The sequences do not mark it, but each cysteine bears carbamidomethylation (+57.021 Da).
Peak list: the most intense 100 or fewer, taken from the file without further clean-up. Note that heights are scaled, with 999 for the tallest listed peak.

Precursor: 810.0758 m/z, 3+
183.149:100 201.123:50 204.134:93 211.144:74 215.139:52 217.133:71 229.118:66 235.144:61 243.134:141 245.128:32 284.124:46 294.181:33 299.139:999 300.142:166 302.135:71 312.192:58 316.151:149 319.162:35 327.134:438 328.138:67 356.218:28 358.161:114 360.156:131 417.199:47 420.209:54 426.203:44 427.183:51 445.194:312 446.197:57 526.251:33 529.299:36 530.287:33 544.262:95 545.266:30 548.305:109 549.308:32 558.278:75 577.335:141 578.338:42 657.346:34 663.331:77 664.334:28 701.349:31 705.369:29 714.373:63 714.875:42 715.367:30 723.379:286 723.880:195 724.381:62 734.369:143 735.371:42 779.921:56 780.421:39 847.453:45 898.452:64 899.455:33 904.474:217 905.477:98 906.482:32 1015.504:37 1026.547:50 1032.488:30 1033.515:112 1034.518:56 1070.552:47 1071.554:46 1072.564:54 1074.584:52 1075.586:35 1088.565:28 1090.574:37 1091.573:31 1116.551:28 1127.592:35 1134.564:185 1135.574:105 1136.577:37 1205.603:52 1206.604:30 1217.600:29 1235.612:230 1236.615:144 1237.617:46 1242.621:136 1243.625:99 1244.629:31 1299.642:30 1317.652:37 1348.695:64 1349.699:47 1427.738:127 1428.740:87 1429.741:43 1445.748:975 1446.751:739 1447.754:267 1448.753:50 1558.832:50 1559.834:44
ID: YYVSDLEIPLTTEGLADKTDGK [99%]
Modifications: none
Formula: C108H170N24O39
Error: -0.1 ppm
Explained intensity: 80%
Neutral mass: 2427.206 Da
Peak assignments: 299.139 is a2, 1445.748 is y14, 1446.751 is y14 13C, 327.134 is b2, 445.194 is internal-SDLE, 723.379 is y14²⁺, 1447.754 is y14 13C2, 1235.612 is y12, 904.474 is y9, 723.880 is y14²⁺ 13C, 1134.564 is y11, 300.142 is a2 13C, 316.151 is internal-SDL, 1236.615 is y12 13C, 734.369 is y7, 243.134 is internal-LE, 1427.738 is y14-H2O, 358.161 is internal-DLE, 1033.515 is y10, 548.305 is y5, 1135.574 is y11 13C, 183.149 is internal-IP-CO, 905.477 is y9 13C, 204.134 is y2, 1428.740 is y14-H2O 13C, 663.331 is y6, 211.144 is internal-IP, 302.135 is y3-NH3, 328.138 is b2 13C, 229.118 is internal-DL, 1348.695 is y13, 714.373 is y14-H2O²⁺, 724.381 is y14²⁺ 13C2, 312.192 is internal-PLT, 446.197 is internal-SDLE 13C, 779.921 is y15²⁺, 1034.518 is y10 13C, 420.209 is y4, 215.139 is internal-LT, 201.123 is internal-DL-CO, 1448.753 is y14 13C3, 1558.832 is y15, 1349.699 is y13 13C, 1237.617 is y12 13C2, 847.453 is y8, 426.203 is b3, 1559.834 is y15 13C, 1429.741 is y14-H2O 13C2, 735.371 is y7 13C, 714.875 is y14-H2O²⁺ 13C, 780.421 is y15²⁺ 13C, 1015.504 is y10-H2O, 1136.577 is y11 13C2, 319.162 is y3, 294.181 is internal-PLT-H2O, 906.482 is y9 13C2, 549.308 is y5 13C, 1217.600 is y12-H2O, 356.218 is internal-LEI, 1116.551 is y11-H2O, 664.334 is y6 13C

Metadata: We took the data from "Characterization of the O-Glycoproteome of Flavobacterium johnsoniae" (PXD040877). This sample is of Flavobacterium johnsoniae UW101 origin. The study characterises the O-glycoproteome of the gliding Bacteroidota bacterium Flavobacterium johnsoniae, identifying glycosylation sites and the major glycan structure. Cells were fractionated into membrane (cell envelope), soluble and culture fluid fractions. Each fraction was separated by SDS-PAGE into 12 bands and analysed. Experimental condition: strain: UW101; extract: SDS-PAGE gel bands, trypsin digest. The protease here was trypsin. The instrument in this experiment was Orbitrap Fusion Lumos.